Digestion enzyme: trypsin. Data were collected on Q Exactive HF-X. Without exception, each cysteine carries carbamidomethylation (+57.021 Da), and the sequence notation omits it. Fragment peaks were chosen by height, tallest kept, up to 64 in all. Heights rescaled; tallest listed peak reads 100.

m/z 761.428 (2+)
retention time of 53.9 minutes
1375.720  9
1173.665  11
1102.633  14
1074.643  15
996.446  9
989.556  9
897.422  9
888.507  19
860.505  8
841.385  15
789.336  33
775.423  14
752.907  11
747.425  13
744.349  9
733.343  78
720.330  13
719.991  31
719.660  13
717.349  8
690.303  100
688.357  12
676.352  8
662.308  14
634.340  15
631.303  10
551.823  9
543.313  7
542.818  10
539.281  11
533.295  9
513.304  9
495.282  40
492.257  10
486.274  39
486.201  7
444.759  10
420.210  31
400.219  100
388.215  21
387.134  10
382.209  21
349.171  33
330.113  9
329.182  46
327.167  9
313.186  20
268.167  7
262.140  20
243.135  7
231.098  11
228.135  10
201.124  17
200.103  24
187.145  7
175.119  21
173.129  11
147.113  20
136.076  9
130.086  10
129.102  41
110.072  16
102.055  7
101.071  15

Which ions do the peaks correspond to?
110.07 immonium H, 129.10 y1-H2O, 130.09 y1-NH3, 147.11 y1, 262.14 y2, 268.17 b3, 349.17 y3, 388.22 b7²⁺, 420.21 y4, 444.76 b8²⁺, 486.27 b9-H2O²⁺, 495.28 b9²⁺, 533.30 y5, 542.82 b10-H2O²⁺, 543.31 b10-NH3²⁺, 551.82 b10²⁺, 634.34 y6, 676.35 b6, 747.43 y7, 752.91 prec-NH3²⁺, 775.42 b7, 888.51 b8, 989.56 b9, 1074.64 a10, 1102.63 b10, 1173.67 b11, 1375.72 b13

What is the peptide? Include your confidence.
{"GPIRDHVITIASDK": 0.90}

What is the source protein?
Aldose 1-epimerase (DPMN_086920, A0A9D4KT75, Dreissena polymorpha), residues 191 to 204.

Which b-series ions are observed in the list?
b3, b6, b7, b8, b9, b10, b11 and b13.

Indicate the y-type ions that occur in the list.
y1, y2, y3, y4, y5, y6 and y7.

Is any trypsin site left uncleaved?
Yes, 1; the enzyme did not cut after R4.